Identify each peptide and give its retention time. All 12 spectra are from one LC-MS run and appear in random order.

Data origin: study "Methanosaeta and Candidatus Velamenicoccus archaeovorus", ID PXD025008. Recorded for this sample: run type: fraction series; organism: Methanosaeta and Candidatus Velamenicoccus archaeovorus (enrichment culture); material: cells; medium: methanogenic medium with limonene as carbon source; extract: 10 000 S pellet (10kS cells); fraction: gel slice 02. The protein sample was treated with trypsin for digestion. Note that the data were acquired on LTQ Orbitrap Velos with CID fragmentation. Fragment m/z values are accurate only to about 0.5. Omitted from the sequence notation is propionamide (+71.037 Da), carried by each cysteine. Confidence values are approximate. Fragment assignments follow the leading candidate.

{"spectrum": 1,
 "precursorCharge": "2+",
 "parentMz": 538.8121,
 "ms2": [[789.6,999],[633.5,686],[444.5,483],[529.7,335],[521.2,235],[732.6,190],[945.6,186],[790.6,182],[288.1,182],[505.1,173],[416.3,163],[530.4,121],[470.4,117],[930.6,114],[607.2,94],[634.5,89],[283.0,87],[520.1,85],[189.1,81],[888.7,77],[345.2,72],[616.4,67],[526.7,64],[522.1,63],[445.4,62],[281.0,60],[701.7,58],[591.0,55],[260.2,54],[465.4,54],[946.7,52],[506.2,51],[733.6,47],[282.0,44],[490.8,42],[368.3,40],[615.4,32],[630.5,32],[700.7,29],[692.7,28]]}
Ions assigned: 470.4: y4, 633.5: y5 +Y, 732.6: y6 +V, 789.6: y7 +G, 888.7: y8 +V, 945.6: y9 +G, 189.1: b2 +MG, 288.1: b3 +V, 345.2: b4 +G, 930.6: b9, 615.4: y5-H2O, 616.4: y5-NH3, 416.3: a5, 529.7: parent-H2O(2+), 634.5: y5 isotope, 733.6: y6 isotope, 790.6: y7 isotope, 946.7: y9 isotope
Putative IDs:
1. MGVGVYPLIK: 99%
Eluted at 49.6 min

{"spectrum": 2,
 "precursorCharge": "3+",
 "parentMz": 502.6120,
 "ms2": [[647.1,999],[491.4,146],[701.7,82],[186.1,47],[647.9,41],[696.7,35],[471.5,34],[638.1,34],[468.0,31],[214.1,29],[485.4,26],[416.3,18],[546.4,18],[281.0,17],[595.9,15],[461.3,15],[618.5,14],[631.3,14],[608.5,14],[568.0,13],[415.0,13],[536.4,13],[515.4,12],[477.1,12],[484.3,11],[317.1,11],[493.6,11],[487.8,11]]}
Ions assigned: 647.1: y11(2+), 696.7: y12(2+) +V, 214.1: b2 +NV, 485.4: b5 +GTI, 638.1: y11-H2O(2+), 186.1: a2
Putative IDs:
1. NVGTIEFLLDKEK: 99%
Eluted at 54.3 min

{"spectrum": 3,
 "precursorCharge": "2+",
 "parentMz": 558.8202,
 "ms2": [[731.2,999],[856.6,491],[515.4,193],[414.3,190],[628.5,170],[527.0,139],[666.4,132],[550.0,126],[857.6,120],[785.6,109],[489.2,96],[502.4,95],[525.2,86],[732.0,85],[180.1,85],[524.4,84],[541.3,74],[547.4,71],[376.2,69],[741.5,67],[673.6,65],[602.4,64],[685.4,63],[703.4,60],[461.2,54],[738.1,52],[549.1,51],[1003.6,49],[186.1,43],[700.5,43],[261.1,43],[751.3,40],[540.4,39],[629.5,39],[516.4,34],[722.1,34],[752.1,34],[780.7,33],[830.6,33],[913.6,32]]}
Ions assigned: 414.3: y4, 515.4: y5 +T, 628.5: y6 +L, 741.5: y7 +L, 856.6: y8 +D, 1003.6: y9 +M(+15.99), 502.4: y9(2+), 261.1: b2 +IM(+15.99), 376.2: b3 +D, 489.2: b4 +L, 602.4: b5 +L, 703.4: b6 +T, 913.6: b8 +PI, 186.1: y2-H2O, 685.4: b6-H2O, 461.2: a4, 550.0: parent-H2O(2+), 516.4: y5 isotope, 629.5: y6 isotope, 857.6: y8 isotope
Putative IDs:
1. IM(+15.99)DLLTPIGK: 99%
Eluted at 49.4 min

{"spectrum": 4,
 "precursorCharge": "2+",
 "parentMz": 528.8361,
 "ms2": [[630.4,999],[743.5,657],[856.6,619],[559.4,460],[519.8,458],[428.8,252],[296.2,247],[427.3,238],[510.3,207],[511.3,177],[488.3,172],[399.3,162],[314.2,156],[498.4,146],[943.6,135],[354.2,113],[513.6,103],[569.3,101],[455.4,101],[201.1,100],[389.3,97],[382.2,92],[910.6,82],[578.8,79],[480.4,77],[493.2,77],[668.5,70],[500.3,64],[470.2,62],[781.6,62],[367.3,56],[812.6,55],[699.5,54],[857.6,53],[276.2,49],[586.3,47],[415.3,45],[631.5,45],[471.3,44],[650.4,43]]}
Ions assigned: 276.2: y2 +EK, 389.3: y3 +L, 488.3: y4 +V, 559.4: y5 +A, 630.4: y6 +A, 743.5: y7 +L, 856.6: y8 +L, 428.8: y8(2+), 943.6: y9 +S, 201.1: b2 +LS, 314.2: b3 +L, 427.3: b4 +L, 498.4: b5 +A, 569.3: b6 +A, 668.5: b7 +V, 781.6: b8 +L, 910.6: b9 +E, 296.2: b3-H2O, 480.4: b5-H2O, 650.4: b7-H2O, 399.3: a4, 519.8: parent-H2O(2+), 631.5: y6 isotope, 857.6: y8 isotope
Putative IDs:
1. LSLLAAVLEK: 99%
Eluted at 64.9 min

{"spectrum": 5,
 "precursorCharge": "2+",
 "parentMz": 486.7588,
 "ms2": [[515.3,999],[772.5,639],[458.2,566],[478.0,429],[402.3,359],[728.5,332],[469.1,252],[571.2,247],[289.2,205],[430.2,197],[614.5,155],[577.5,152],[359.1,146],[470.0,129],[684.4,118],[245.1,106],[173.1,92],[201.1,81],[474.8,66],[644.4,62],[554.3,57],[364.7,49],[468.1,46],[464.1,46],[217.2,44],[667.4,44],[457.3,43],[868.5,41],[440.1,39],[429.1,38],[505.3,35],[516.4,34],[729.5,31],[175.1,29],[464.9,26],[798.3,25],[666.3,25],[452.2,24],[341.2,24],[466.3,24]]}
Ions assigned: 175.1: y1 +R, 289.2: y2 +N, 402.3: y3 +L, 515.3: y4 +L, 614.5: y5 +V, 728.5: y6 +N, 364.7: y6(2+), 245.1: b2 +DE, 359.1: b3 +N, 458.2: b4 +V, 571.2: b5 +L, 684.4: b6 +L, 798.3: b7 +N, 341.2: b3-H2O, 440.1: b4-H2O, 554.3: b5-NH3, 666.3: b6-H2O, 667.4: b6-NH3, 217.2: a2, 430.2: a4, 478.0: parent-H2O(2+), 516.4: y4 isotope, 729.5: y6 isotope
Putative IDs:
1. DENVLLNR: 99%
Eluted at 33.0 min

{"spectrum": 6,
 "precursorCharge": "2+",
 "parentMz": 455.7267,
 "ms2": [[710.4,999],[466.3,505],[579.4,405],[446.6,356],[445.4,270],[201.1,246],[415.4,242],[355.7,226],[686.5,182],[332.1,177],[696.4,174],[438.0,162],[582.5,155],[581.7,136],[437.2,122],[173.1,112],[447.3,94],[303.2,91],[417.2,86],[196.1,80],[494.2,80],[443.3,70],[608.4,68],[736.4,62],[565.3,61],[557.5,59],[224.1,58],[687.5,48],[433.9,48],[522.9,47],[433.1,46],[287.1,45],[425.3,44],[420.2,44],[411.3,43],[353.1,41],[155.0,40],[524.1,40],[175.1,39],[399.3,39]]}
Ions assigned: 175.1: y1 +R, 303.2: y2 +Q, 466.3: y3 +Y, 579.4: y4 +L, 710.4: y5 +M, 355.7: y5(2+), 420.2: y6(2+) +E, 201.1: b2 +AE, 332.1: b3 +M, 445.4: b4 +L, 608.4: b5 +Y, 736.4: b6 +Q, 173.1: a2, 417.2: a4, 446.6: parent-H2O(2+)
Putative IDs:
1. AEMLYQR: 99%
Eluted at 24.6 min

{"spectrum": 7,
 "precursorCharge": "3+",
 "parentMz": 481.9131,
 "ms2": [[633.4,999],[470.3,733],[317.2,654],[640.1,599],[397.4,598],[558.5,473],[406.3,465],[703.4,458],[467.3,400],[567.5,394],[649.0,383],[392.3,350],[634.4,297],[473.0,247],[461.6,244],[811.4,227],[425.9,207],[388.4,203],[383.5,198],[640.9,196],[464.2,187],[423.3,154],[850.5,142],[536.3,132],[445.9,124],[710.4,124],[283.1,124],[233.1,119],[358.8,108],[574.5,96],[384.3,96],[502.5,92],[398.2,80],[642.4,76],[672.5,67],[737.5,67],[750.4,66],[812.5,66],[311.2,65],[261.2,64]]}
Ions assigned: 423.3: y3 +FEK, 536.3: y4 +L, 633.4: y5 +P, 317.2: y5(2+), 567.5: y9(2+), 649.0: y10(2+) +Y, 311.2: b2 +FY, 467.3: b3 +R, 710.4: b5 +EN, 811.4: b6 +T, 406.3: b6(2+), 358.8: y6-H2O(2+), 397.4: b6-H2O(2+), 445.9: b7-H2O(2+), 502.5: b8-H2O(2+), 283.1: a2, 634.4: y5 isotope, 812.5: b6 isotope
Putative IDs:
1. FYRENTPLFEK: 99%
Eluted at 36.1 min

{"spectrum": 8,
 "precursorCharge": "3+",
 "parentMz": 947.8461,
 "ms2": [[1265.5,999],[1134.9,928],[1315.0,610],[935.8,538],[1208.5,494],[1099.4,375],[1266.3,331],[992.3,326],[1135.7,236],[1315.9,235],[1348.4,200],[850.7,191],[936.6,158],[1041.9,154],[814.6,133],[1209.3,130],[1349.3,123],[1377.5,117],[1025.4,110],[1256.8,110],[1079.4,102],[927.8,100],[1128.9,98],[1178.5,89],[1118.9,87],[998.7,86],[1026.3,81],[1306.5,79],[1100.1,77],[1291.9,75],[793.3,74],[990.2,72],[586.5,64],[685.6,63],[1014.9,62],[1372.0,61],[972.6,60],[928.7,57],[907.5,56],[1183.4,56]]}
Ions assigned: 586.5: y5, 685.6: y6 +V, 814.6: y7 +E, 927.8: y8 +I, 998.7: y9 +A, 1256.8: y11 +EE, 793.3: y14(2+) +EAK, 850.7: y15(2+) +D, 907.5: y16(2+) +I, 935.8: y17(2+) +G, 992.3: y18(2+) +L, 1041.9: y19(2+) +V, 1099.4: y20(2+) +D, 1134.9: y21(2+) +A, 1208.5: y22(2+) +F, 1265.5: y23(2+) +N, 1315.0: y24(2+) +V, 1372.0: y25(2+) +N, 972.6: b9, 1014.9: b19(2+), 1079.4: b20(2+) +E, 1128.9: b21(2+) +V, 1178.5: b22(2+) +V, 1291.9: b24(2+) +NL, 1348.4: b25(2+) +L, 928.7: y8 isotope
Putative IDs:
1. VNVNFADVLGIDEAKEEAIEVVNLLK: 99%
Eluted at 75.7 min

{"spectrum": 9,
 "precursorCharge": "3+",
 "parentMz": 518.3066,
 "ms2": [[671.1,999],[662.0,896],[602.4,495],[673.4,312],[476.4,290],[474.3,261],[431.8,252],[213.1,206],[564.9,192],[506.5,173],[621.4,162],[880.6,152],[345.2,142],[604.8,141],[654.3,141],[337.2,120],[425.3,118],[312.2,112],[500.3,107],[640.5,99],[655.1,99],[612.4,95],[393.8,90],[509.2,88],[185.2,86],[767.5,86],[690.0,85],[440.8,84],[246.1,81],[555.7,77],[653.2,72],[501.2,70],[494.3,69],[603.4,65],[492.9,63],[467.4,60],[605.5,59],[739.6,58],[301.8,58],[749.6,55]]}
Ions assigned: 246.1: y2 +AR, 345.2: y3 +V, 474.3: y4 +E, 602.4: y5 +Q, 301.8: y5(2+), 673.4: y6 +A, 337.2: y6(2+), 393.8: y7(2+) +I, 492.9: y9(2+) +PT, 564.9: y11(2+) +SG, 621.4: y12(2+) +L, 671.1: y13(2+) +V, 213.1: b2 +IV, 312.2: b3 +V, 425.3: b4 +L, 767.5: b8, 880.6: b9 +I, 440.8: b9(2+), 476.4: b10(2+) +A, 604.8: b12(2+) +QE, 654.3: b13(2+) +V, 690.0: b14(2+) +A, 555.7: y11-H2O(2+), 612.4: y12-H2O(2+), 662.0: y13-H2O(2+), 494.3: b5-H2O, 749.6: b8-H2O, 431.8: b9-H2O(2+), 467.4: b10-H2O(2+), 185.2: a2, 603.4: y5 isotope
Putative IDs:
1. IVVLSGPTIAQEVAR: 99%
Eluted at 51.6 min

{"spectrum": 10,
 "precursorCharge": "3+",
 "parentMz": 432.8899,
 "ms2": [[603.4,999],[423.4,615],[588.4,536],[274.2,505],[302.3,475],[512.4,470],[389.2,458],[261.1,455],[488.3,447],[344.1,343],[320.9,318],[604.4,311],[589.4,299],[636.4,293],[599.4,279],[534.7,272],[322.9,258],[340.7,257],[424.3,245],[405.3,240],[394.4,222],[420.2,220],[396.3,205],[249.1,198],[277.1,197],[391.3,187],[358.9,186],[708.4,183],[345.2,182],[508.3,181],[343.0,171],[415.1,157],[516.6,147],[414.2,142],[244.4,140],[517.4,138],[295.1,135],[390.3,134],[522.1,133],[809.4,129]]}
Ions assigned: 274.2: y2 +VR, 389.2: y3 +D, 488.3: y4 +V, 589.4: y5 +T, 534.7: y10(2+), 599.4: y11(2+) +E, 708.4: b7, 809.4: b8 +T, 512.4: b10(2+) +VD, 396.3: b8-H2O(2+), 405.3: b8(2+) or b4-H2O, 390.3: y3 isotope
Putative IDs:
1. VEGHGDITVDVR: 99%
Eluted at 26.4 min

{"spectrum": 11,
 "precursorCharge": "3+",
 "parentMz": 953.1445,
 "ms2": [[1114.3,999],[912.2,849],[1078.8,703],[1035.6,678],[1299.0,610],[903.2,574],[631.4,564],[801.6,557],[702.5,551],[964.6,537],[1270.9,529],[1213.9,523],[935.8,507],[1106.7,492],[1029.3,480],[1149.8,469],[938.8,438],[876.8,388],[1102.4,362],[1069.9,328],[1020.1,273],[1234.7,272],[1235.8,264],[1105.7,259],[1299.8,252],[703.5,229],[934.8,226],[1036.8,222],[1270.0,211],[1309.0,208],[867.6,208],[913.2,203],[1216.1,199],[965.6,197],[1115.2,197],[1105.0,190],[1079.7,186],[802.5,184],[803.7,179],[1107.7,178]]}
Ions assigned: 631.4: y6, 702.5: y7 +A, 801.6: y8 +V, 964.6: y9 +Y, 1035.6: y10 +A, 1106.7: y11 +A, 1234.7: y13 +GA, 1102.4: y23(2+), 1216.1: y25(2+) +VQ, 1309.0: y26(2+) +W, 876.8: b17(2+), 912.2: b18(2+) +A, 1029.3: b20(2+) +AY, 1078.8: b21(2+) +V, 1114.3: b22(2+) +A, 1149.8: b23(2+) +A, 1213.9: b24(2+) +Q, 1299.0: b26(2+) +LG, 867.6: b17-H2O(2+), 903.2: b18-H2O(2+), 1020.1: b20-H2O(2+), 703.5: y7 isotope, 802.5: y8 isotope, 965.6: y9 isotope, 1036.8: y10 isotope, 1107.7: y11 isotope, 1235.8: y13 isotope
Putative IDs:
1. QLWVQPSSHDSGTSLGAAAYVAAQLGDK: 99%
Eluted at 64.7 min

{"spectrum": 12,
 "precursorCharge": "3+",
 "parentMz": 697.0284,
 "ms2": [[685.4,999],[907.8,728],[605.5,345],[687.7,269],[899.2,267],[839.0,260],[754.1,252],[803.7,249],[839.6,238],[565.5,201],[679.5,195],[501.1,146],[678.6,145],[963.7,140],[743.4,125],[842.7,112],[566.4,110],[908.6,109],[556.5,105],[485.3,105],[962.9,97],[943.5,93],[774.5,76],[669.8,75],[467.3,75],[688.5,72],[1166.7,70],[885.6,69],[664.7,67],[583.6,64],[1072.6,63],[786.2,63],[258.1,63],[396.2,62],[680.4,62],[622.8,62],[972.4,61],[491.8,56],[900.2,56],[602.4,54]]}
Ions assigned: 743.4: y6, 565.5: y9(2+) +EEK, 622.8: y10(2+) +D, 754.1: y12(2+) +YV, 803.7: y13(2+) +V, 839.0: y14(2+) +A, 907.8: y15(2+) +H, 605.5: y15(3+), 491.8: y8-H2O(2+), 556.5: y9-H2O(2+), 396.2: b3-NH3, 467.3: b4-NH3, 501.1: y8(2+) or y4
Putative IDs:
1. QFHAVYVDEEKNQLIQK: 99%
Eluted at 37.6 min